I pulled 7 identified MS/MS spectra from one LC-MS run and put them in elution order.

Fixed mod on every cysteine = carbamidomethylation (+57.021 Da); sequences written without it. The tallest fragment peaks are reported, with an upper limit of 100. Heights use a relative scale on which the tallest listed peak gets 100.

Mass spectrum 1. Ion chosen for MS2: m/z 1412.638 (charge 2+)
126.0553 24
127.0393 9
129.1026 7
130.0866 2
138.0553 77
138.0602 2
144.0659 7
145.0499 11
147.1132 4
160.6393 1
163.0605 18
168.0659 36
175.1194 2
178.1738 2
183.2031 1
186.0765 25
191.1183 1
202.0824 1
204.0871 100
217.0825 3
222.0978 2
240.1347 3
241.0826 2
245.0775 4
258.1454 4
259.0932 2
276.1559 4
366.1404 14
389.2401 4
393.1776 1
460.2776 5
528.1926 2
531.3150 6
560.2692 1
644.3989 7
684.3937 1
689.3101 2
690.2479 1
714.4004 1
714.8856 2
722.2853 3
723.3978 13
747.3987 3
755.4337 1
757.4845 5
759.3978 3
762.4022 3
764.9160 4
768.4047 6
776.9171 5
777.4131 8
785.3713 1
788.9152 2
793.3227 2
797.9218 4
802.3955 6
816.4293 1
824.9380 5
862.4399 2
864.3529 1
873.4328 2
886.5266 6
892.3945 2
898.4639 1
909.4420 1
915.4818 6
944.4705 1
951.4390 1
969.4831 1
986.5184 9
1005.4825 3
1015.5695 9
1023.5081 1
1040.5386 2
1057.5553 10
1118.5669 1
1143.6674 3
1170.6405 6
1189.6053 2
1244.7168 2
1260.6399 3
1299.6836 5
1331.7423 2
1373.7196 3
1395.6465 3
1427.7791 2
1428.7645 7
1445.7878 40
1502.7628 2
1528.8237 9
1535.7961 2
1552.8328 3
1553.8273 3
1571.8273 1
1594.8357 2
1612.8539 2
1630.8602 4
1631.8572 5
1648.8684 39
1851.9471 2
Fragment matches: 147.1132 [y1]; 276.1559 [y2]; 389.2401 [y3]; 460.2776 [y4]; 531.3150 [y5]; 644.3989 [y6]; 757.4845 [y7]; 886.5266 [y8]; 1015.5695 [y9]; 1143.6674 [y10]; 1244.7168 [y11]; 1331.7423 [y12]; 202.0824 [b2]; 560.2692 [b5]; 689.3101 [b6]; 802.3955 [b7]; 915.4818 [b8]; 986.5184 [b9]; 1057.5553 [b10]; 1170.6405 [b11]; 1299.6836 [b12]; 129.1026 [y1-H2O]; 130.0866 [y1-NH3]; 258.1454 [y2-H2O]; 785.3713 [b7-NH3]; 969.4831 [b9-NH3]; 138.0553 [oxonium HexNAc fragment]; 144.0659 [oxonium HexNAc fragment]; 168.0659 [oxonium HexNAc-2H2O]; 186.0765 [oxonium HexNAc-H2O]; 204.0871 [oxonium HexNAc]; 366.1404 [oxonium HexHexNAc]; 528.1926 [oxonium Hex2HexNAc]; 723.3978 [Y0++]; 824.9380 [Y1++]; 1445.7878 [Y0]; 1648.8684 [Y1]; 1851.9471 [Y2]; 241.0826 [internal-EE-H2O]; 259.0932 [internal-EE]
ID: N[Glycan:HexNAc2Hex6]STKEEILAALEK
Probability: 90%
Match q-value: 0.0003

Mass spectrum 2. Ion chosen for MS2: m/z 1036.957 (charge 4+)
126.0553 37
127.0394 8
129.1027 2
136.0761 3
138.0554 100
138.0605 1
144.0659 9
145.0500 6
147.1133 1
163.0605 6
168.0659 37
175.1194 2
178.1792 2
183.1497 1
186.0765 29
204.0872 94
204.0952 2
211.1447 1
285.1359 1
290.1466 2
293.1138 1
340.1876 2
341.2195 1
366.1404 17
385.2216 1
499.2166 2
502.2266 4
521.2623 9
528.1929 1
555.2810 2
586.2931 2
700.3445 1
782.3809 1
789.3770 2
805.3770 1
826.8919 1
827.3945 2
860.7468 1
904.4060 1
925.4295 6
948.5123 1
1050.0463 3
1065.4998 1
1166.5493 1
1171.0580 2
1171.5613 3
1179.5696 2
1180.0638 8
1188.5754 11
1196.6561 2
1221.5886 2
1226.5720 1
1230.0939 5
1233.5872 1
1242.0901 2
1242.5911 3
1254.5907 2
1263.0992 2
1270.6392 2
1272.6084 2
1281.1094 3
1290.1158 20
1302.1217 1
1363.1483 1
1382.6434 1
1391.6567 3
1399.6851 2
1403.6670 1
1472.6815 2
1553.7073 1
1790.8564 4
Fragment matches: 147.1133 [y1]; 385.2216 [y3]; 586.2931 [y5]; 555.2810 [b4]; 925.4295 [b8]; 1171.5613 [b10]; 1270.6392 [b11]; 1399.6851 [b12]; 700.3445 [b12++]; 1790.8564 [b15]; 129.1027 [y1-H2O]; 285.1359 [y5-NH3++]; 1382.6434 [b12-NH3]; 138.0554 [oxonium HexNAc fragment]; 144.0659 [oxonium HexNAc fragment]; 168.0659 [oxonium HexNAc-2H2O]; 186.0765 [oxonium HexNAc-H2O]; 204.0872 [oxonium HexNAc]; 366.1404 [oxonium HexHexNAc]; 528.1929 [oxonium Hex2HexNAc]; 1290.1158 [Y1++]; 1363.1483 [Y1+Fuc++]; 1391.6567 [Y2++]; 1472.6815 [Y3++]; 1553.7073 [Y4++]; 293.1138 [internal-EY]; 136.0761 [imm(Y)]
ID: HNFRPGTDFVVEYIDSNHTK carrying about 1769 Da of N-glycan of unsettled composition
Probability: 90%

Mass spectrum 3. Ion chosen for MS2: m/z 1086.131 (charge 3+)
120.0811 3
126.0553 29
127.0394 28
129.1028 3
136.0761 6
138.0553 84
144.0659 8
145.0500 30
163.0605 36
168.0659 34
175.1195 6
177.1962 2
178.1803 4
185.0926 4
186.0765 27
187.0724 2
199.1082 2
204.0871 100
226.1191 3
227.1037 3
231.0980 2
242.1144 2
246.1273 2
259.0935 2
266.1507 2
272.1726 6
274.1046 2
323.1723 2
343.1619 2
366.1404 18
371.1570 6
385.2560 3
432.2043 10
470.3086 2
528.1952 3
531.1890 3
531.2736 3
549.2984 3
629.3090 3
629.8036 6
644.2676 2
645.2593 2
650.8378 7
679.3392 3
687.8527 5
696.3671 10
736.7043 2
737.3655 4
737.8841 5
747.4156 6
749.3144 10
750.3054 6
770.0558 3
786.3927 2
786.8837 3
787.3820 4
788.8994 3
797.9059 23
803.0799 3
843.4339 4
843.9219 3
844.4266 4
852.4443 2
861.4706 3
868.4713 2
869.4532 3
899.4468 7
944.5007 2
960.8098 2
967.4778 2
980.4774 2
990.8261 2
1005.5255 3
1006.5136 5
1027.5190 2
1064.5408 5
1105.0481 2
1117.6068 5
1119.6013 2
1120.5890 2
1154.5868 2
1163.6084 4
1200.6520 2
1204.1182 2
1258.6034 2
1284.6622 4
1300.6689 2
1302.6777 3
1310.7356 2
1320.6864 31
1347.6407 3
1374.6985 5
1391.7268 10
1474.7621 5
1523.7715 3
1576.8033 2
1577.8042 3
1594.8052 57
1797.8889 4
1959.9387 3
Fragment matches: 175.1195 [y1]; 272.1726 [y2]; 385.2560 [y3]; 747.4156 [y7]; 549.2984 [y10++]; 432.2043 [b3]; 531.2736 [b4]; 844.4266 [y8-NH3]; 343.1619 [b6-NH3++]; 138.0553 [oxonium HexNAc fragment]; 144.0659 [oxonium HexNAc fragment]; 168.0659 [oxonium HexNAc-2H2O]; 186.0765 [oxonium HexNAc-H2O]; 204.0871 [oxonium HexNAc]; 366.1404 [oxonium HexHexNAc]; 528.1952 [oxonium Hex2HexNAc]; 696.3671 [Y0++]; 797.9059 [Y1++]; 899.4468 [Y2++]; 980.4774 [Y3++]; 1391.7268 [Y0]; 1594.8052 [Y1]; 1797.8889 [Y2]; 1959.9387 [Y3]; 120.0811 [imm(F)]
ID: FFHVNGSAFLPR carrying about 1865 Da of N-glycan of unsettled composition
Probability: 90%

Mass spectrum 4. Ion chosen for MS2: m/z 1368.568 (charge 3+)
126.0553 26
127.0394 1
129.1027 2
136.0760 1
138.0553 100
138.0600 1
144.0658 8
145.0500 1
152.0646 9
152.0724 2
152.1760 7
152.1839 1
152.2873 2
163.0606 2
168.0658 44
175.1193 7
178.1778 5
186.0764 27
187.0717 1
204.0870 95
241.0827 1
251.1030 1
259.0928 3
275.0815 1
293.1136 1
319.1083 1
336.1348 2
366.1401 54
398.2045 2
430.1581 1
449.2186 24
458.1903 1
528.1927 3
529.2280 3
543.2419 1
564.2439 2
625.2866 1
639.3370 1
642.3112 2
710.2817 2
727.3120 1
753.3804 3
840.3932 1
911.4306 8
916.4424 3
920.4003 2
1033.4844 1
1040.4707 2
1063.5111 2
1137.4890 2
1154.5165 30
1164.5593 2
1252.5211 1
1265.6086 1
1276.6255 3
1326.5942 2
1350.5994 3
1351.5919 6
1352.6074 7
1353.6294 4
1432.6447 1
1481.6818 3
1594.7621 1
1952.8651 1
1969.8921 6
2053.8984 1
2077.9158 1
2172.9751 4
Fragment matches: 639.3370 [y5]; 753.3804 [y6]; 916.4424 [y7]; 1063.5111 [y8]; 1164.5593 [y9]; 1265.6086 [y10]; 1481.6818 [y12]; 1594.7621 [y13]; 275.0815 [b2]; 129.1027 [y1-H2O]; 138.0553 [oxonium HexNAc fragment]; 144.0658 [oxonium HexNAc fragment]; 168.0658 [oxonium HexNAc-2H2O]; 186.0764 [oxonium HexNAc-H2O]; 204.0870 [oxonium HexNAc]; 366.1401 [oxonium HexHexNAc]; 528.1927 [oxonium Hex2HexNAc]; 1969.8921 [Y0]; 2172.9751 [Y1]; 136.0760 [imm(Y)]
ID: NCTIESTTFYNTDLYK, glycosylated (about 2134 Da of glycan, composition uncertain)
Probability: 90%

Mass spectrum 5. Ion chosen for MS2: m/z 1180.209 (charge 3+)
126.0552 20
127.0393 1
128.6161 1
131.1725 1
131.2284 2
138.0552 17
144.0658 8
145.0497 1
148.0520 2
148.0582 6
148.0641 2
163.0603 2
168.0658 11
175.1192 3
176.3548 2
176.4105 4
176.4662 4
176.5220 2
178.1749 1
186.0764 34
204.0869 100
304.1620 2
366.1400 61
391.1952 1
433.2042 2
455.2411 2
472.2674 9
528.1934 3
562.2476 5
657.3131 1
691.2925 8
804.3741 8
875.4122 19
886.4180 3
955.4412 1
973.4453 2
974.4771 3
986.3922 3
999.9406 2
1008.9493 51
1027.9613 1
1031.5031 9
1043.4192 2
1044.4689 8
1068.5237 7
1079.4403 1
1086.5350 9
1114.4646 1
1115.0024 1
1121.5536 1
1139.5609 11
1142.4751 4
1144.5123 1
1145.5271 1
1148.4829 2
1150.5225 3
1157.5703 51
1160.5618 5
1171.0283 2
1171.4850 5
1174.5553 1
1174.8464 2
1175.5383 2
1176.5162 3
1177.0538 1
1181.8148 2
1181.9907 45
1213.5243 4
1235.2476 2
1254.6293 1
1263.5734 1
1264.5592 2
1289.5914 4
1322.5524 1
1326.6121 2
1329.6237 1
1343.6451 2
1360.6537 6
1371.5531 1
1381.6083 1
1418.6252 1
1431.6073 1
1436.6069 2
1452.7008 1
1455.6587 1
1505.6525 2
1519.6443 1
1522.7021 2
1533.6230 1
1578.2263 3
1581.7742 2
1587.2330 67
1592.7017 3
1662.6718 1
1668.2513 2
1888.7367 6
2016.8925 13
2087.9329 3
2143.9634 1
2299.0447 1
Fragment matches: 175.1192 [y1]; 304.1620 [y2]; 433.2042 [y3]; 562.2476 [y4]; 691.2925 [y5]; 804.3741 [y6]; 875.4122 [y7]; 974.4771 [y8]; 1031.5031 [y9]; 1289.5914 [y11]; 1418.6252 [y12]; 1505.6525 [y13]; 1592.7017 [y14]; 2016.8925 [y18]; 1008.9493 [y18++]; 2087.9329 [y19]; 1044.4689 [y19++]; 1144.5123 [y21++]; 657.3131 [b6]; 886.4180 [b8]; 973.4453 [b9]; 1086.5350 [b10]; 1157.5703 [b11]; 1254.6293 [b12]; 1581.7742 [b15]; 2299.0447 [b22]; 999.9406 [y18-H2O++]; 955.4412 [b9-H2O]; 1068.5237 [b10-H2O]; 1139.5609 [b11-H2O]; 138.0552 [oxonium HexNAc fragment]; 144.0658 [oxonium HexNAc fragment]; 168.0658 [oxonium HexNAc-2H2O]; 186.0764 [oxonium HexNAc-H2O]; 204.0869 [oxonium HexNAc]; 366.1400 [oxonium HexHexNAc]; 1587.2330 [Y0++]
ID: TPLESETQSIAPPTESSEEEGVALEEEER plus O-linked sugar of composition HexNAc1Hex1 (+365.132 Da), site not determined
Probability: 90%

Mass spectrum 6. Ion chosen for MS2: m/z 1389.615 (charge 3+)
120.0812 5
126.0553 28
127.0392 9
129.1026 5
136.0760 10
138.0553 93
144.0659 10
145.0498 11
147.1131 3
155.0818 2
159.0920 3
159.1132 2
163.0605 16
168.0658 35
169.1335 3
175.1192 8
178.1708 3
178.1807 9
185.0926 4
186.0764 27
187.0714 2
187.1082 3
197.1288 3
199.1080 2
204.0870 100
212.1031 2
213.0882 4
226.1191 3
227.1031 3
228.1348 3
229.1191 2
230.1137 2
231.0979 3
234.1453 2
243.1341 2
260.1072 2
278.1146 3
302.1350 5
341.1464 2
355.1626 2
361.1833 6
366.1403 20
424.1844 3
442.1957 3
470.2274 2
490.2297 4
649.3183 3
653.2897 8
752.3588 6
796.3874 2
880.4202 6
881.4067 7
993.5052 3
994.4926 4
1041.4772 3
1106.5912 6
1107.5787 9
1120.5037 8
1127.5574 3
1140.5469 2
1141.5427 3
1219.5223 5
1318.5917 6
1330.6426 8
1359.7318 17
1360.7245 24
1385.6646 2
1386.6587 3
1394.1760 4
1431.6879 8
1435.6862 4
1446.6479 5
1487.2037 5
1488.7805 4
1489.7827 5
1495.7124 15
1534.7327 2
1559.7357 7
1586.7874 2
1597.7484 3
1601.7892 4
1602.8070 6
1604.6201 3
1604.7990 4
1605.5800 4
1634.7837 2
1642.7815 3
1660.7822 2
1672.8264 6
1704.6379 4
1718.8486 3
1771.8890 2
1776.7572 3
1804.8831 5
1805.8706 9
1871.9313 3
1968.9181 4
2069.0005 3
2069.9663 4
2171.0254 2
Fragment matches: 175.1192 [y1]; 1127.5574 [y10]; 187.1082 [b2]; 302.1350 [b3]; 1219.5223 [b10]; 1318.5917 [b11]; 1446.6479 [b13]; 1559.7357 [b14]; 1660.7822 [b15]; 1642.7815 [b15-H2O]; 159.1132 [a2]; 138.0553 [oxonium HexNAc fragment]; 144.0659 [oxonium HexNAc fragment]; 168.0658 [oxonium HexNAc-2H2O]; 186.0764 [oxonium HexNAc-H2O]; 204.0870 [oxonium HexNAc]; 366.1403 [oxonium HexHexNAc]; 1394.1760 [Y0++]; 1495.7124 [Y1++]; 199.1080 [internal-TP]; 212.1031 [internal-PN]; 228.1348 [internal-NI]; 278.1146 [internal-YN]; 136.0760 [imm(Y)]; 159.0920 [imm(W)]
ID: SVDVYNIMCHVAGITPLPNN[Glycan:HexNAc2Hex6]GSWSR isolated at M+1
Probability: 90%
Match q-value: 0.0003

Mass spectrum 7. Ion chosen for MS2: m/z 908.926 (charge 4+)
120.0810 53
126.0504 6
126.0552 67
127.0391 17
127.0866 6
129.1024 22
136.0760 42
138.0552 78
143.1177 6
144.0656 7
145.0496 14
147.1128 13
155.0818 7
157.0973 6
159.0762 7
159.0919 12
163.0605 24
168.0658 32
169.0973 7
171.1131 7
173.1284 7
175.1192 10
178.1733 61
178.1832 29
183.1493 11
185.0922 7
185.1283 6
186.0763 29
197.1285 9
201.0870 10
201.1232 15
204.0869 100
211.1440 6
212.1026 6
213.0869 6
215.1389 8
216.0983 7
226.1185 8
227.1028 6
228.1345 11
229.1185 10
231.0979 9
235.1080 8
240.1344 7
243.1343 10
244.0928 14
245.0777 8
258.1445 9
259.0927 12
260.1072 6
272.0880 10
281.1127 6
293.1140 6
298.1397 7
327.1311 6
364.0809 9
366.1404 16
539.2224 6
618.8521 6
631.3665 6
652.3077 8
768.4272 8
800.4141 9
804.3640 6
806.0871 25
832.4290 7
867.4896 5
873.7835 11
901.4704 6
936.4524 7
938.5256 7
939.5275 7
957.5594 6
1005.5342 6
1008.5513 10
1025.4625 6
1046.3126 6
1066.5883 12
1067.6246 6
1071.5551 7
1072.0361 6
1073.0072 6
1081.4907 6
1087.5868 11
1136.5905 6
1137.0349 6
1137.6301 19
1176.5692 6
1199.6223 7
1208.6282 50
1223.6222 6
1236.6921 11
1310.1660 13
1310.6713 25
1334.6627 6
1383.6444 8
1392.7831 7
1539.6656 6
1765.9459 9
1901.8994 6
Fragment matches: 147.1128 [y1]; 631.3665 [y5]; 768.4272 [y6]; 867.4896 [y7]; 938.5256 [y8]; 1066.5883 [y9]; 1137.6301 [y10]; 1236.6921 [y11]; 618.8521 [y11++]; 1392.7831 [y13]; 939.5275 [y18++]; 244.0928 [b2]; 539.2224 [b5]; 652.3077 [b6]; 1081.4907 [b11]; 129.1024 [y1-H2O]; 258.1445 [y2-H2O]; 216.0983 [a2]; 138.0552 [oxonium HexNAc fragment]; 144.0656 [oxonium HexNAc fragment]; 168.0658 [oxonium HexNAc-2H2O]; 186.0763 [oxonium HexNAc-H2O]; 204.0869 [oxonium HexNAc]; 366.1404 [oxonium HexHexNAc]; 806.0871 [Y0+++]; 873.7835 [Y1+++]; 1208.6282 [Y0++]; 1310.1660 [Y1++]; 228.1345 [internal-AVG]; 1310.6713 [Y1++ M+1]
ID: N[Glycan:HexNAc2Hex5]ESAHISDAVGVVAQAVHELLEK
Probability: 90%
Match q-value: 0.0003

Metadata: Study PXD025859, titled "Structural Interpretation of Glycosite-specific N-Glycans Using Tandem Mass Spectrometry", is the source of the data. The sample: organism: Mus musculus; material: brain; treatment: sialidase. Proteolysis was carried out with trypsin. Fragmentation was carried out by HCD, with Orbitrap Fusion Lumos as the instrument.